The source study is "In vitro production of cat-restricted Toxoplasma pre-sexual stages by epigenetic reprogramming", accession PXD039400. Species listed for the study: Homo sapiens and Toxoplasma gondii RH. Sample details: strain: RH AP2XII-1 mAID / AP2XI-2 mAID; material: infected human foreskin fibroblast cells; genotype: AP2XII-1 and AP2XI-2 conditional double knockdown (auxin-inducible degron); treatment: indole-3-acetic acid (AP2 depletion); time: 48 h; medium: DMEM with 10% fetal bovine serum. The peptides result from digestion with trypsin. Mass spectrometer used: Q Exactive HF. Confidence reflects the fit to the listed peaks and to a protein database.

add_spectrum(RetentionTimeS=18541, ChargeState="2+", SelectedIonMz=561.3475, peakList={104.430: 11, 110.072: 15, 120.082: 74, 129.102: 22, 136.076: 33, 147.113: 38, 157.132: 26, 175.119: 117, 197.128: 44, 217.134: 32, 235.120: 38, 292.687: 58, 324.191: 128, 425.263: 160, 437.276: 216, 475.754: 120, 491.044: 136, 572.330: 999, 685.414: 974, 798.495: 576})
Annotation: 110.072 is imm. H | 120.082 is imm. F | 175.119 is y1 | 197.128 is a2 | 324.191 is b3 | 425.263 is y3 | 437.276 is b4 | 572.330 is y4 | 685.414 is y5 | 798.495 is y6
Peptide candidates:
1. [Gln->pyro-Glu]-QLVLLFLHR	very strong, 99%
Formula: C55H88N14O11; Calculated mass: 1120.6757 Da; Precursor error: +4.2 ppm; Bonds covered: 5 of 8; Measured neutral mass: 1120.680 Da